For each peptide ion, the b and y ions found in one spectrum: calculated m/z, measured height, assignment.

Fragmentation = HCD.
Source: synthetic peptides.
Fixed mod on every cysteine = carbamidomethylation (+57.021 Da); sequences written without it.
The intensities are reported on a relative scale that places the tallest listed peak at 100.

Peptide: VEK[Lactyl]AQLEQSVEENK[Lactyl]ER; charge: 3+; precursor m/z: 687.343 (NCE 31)
175.119 = 66 "y1" / 229.118 = 25 "b2" / 252.642 = 2 "y3 2+" / 304.162 = 19 "y2" / 309.664 = 1 "y4 2+"
314.669 = 4 "b5 2+" / 429.234 = 36 "b3" / 435.732 = 5 "b7 2+" / 438.707 = 3 "y6 2+" / 488.241 = 12 "y7 2+"
499.761 = 2 "b8 2+" / 500.271 = 19 "b4" / 504.278 = 11 "y3" / 531.757 = 1 "y8 2+" / 543.277 = 17 "b9 2+"
618.321 = 29 "y4" / 628.330 = 44 "b5" / 741.414 = 30 "b6" / 747.363 = 47 "y5" / 870.457 = 15 "b7"
876.406 = 100 "y6" / 975.474 = 27 "y7" / 998.515 = 5 "b8" / 1062.506 = 35 "y8" / 1085.547 = 5 "b9"
1184.616 = 1 "b10" / 1190.565 = 3 "y9" / 1556.744 = 1 "b13"

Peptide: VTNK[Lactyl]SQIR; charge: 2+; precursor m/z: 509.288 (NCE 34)
175.119 = 23 "y1" / 201.123 = 20 "b2" / 288.203 = 9 "y2" / 315.166 = 10 "b3" / 352.208 = 4 "y5 2+"
409.230 = 8 "y6 2+" / 416.262 = 12 "y3" / 459.754 = 4 "y7 2+" / 503.294 = 66 "y4" / 515.282 = 3 "b4"
703.410 = 45 "y5" / 817.453 = 100 "y6" / 918.500 = 44 "y7"

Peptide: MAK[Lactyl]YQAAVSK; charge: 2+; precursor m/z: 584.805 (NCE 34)
147.113 = 12 "y1" / 203.085 = 19 "b2" / 234.145 = 44 "y2" / 333.213 = 19 "y3" / 347.665 = 1 "b5 2+"
383.184 = 1 "b6 2+" / 403.201 = 66 "b3" / 404.250 = 20 "y4" / 475.287 = 33 "y5" / 483.766 = 14 "y8 2+"
519.285 = 2 "y9 2+" / 566.264 = 2 "b4" / 603.346 = 36 "y6" / 694.323 = 2 "b5" / 765.360 = 3 "b6"
766.409 = 100 "y7" / 836.397 = 1 "b7" / 966.525 = 36 "y8" / 1037.563 = 28 "y9"

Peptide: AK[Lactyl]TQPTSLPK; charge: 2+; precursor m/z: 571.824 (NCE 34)
147.113 = 15 "y1" / 244.166 = 76 "y2" / 272.160 = 69 "b2" / 273.168 = 6 "y5 2+" / 321.695 = 2 "y6 2+"
357.250 = 9 "y3" / 373.208 = 23 "b3" / 444.282 = 9 "y4" / 536.306 = 2 "y9 2+" / 545.329 = 5 "y5"
642.382 = 100 "y6" / 699.367 = 1 "b6" / 770.441 = 14 "y7" / 871.488 = 94 "y8" / 899.483 = 1 "b8"

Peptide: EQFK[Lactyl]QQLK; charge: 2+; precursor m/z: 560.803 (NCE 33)
147.113 = 100 "y1" / 258.108 = 21 "b2" / 260.197 = 17 "y2" / 388.255 = 10 "y3" / 405.177 = 3 "b3"
432.253 = 9 "y6 2+" / 516.314 = 22 "y4" / 605.293 = 13 "b4" / 716.430 = 36 "y5" / 863.499 = 50 "y6"

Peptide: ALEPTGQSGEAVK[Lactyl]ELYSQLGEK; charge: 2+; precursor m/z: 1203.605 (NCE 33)
147.113 = 24 "y1" / 185.128 = 41 "b2" / 276.155 = 8 "y2" / 314.171 = 10 "b3" / 333.177 = 58 "y3"
446.261 = 46 "y4" / 512.271 = 7 "b5" / 569.293 = 12 "b6" / 574.320 = 13 "y5" / 661.352 = 85 "y6"
697.352 = 15 "b7" / 784.384 = 8 "b8" / 824.415 = 60 "y7" / 841.405 = 5 "b9" / 937.499 = 47 "y8"
1041.485 = 6 "b11" / 1047.023 = 48 "y19 2+" / 1066.542 = 60 "y9" / 1266.658 = 100 "y10" / 1365.726 = 42 "y11"
1436.763 = 52 "y12" / 1565.806 = 12 "y13" / 1622.827 = 41 "y14" / 1709.859 = 43 "y15" / 1894.939 = 12 "y17"

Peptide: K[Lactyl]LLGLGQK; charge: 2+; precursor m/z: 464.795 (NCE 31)
147.113 = 19 "y1" / 275.171 = 5 "y2" / 314.207 = 33 "b2" / 332.193 = 21 "y3" / 364.737 = 1 "y7 2+"
427.292 = 16 "b3" / 445.277 = 8 "y4" / 484.313 = 7 "b4" / 502.298 = 44 "y5" / 615.382 = 100 "y6"
654.419 = 1 "b6" / 728.466 = 32 "y7"

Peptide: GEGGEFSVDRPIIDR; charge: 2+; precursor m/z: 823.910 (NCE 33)
175.119 = 100 "y1" / 187.071 = 10 "b2" / 244.093 = 11 "b3" / 290.146 = 6 "y2" / 301.114 = 4 "b4"
403.230 = 3 "y3" / 430.157 = 5 "b5" / 442.751 = 2 "y7 2+" / 492.285 = 3 "y8 2+" / 516.314 = 2 "y4"
535.801 = 3 "y9 2+" / 577.225 = 4 "b6" / 609.336 = 35 "y10 2+" / 613.367 = 40 "y5" / 673.857 = 2 "y11 2+"
702.367 = 2 "y12 2+" / 730.878 = 66 "y13 2+" / 769.468 = 17 "y6" / 878.353 = 11 "b9" / 1034.454 = 20 "b10"
1244.591 = 4 "b12" / 1357.675 = 4 "b13" / 1472.702 = 77 "b14"

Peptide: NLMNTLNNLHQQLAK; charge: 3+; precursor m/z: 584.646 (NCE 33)
147.113 = 41 "y1" / 218.150 = 33 "y2" / 228.134 = 100 "b2" / 331.234 = 16 "y3" / 359.175 = 19 "b3"
459.293 = 11 "y4" / 533.294 = 22 "y9 2+" / 587.351 = 27 "y5" / 589.836 = 15 "y10 2+" / 640.359 = 16 "y11 2+"
697.381 = 22 "y12 2+" / 724.410 = 50 "y6" / 762.901 = 28 "y13 2+" / 767.893 = 7 "b13 2+" / 837.494 = 14 "y7"
951.537 = 24 "y8" / 1065.580 = 48 "y9" / 1178.664 = 23 "y10" / 1279.712 = 12 "y11"

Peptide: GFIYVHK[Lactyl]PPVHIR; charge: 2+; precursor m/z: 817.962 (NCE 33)
175.119 = 7 "y1" / 205.097 = 9 "b2" / 288.203 = 3 "y2" / 318.181 = 31 "b3" / 359.722 = 1 "y6 2+"
425.262 = 4 "y3" / 459.780 = 1 "y7 2+" / 481.245 = 10 "b4" / 524.330 = 1 "y4" / 528.309 = 6 "y8 2+"
577.843 = 2 "y9 2+" / 580.313 = 4 "b5" / 621.383 = 5 "y5" / 659.375 = 2 "y10 2+" / 715.917 = 1 "y11 2+"
717.372 = 10 "b6" / 718.436 = 100 "y6" / 917.488 = 14 "b7" / 918.552 = 28 "y7" / 1014.541 = 1 "b8"
1055.611 = 43 "y8" / 1154.679 = 14 "y9" / 1317.743 = 10 "y10" / 1430.827 = 1 "y11"

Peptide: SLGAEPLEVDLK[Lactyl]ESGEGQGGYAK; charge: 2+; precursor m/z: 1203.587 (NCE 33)
147.113 = 21 "y1" / 201.123 = 32 "b2" / 218.150 = 11 "y2" / 258.145 = 66 "b3" / 329.182 = 33 "b4"
381.213 = 9 "y3" / 438.235 = 12 "y4" / 458.225 = 25 "b5" / 495.256 = 57 "y5" / 555.277 = 18 "b6"
623.315 = 12 "y6" / 668.361 = 24 "b7" / 680.336 = 68 "y7" / 797.404 = 18 "b8" / 809.379 = 24 "y8"
866.400 = 76 "y9" / 953.432 = 100 "y10" / 956.463 = 14 "b18 2+" / 974.979 = 9 "y18 2+" / 1082.475 = 98 "y11"
1282.591 = 98 "y12" / 1395.675 = 49 "y13" / 1510.702 = 82 "y14" / 1609.770 = 61 "y15" / 1738.813 = 26 "y16"
1948.950 = 52 "y18"

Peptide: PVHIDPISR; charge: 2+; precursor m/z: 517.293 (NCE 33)
175.119 = 13 "y1" / 197.128 = 6 "b2" / 262.151 = 2 "y2" / 334.187 = 21 "b3" / 419.233 = 100 "y7 2+"
447.271 = 4 "b4" / 468.767 = 9 "y8 2+" / 472.288 = 96 "y4" / 562.298 = 8 "b5" / 587.315 = 39 "y5"
700.399 = 39 "y6" / 837.458 = 29 "y7" / 936.526 = 3 "y8"

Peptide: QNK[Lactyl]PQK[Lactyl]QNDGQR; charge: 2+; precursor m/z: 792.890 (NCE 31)
175.119 = 17 "y1" / 243.109 = 20 "b2" / 303.178 = 3 "y2" / 360.199 = 36 "y3" / 443.225 = 31 "b3"
475.226 = 6 "y4" / 523.255 = 9 "y8 2+" / 540.278 = 1 "b4" / 571.781 = 36 "y9 2+" / 589.269 = 15 "y5"
668.336 = 4 "b5" / 671.839 = 10 "y10 2+" / 705.834 = 1 "b11 2+" / 717.327 = 22 "y6" / 917.444 = 20 "y7"
1045.502 = 6 "y8" / 1110.554 = 1 "b8" / 1142.555 = 100 "y9" / 1225.581 = 1 "b9" / 1342.671 = 5 "y10"
1410.661 = 1 "b11" / 1456.714 = 1 "y11"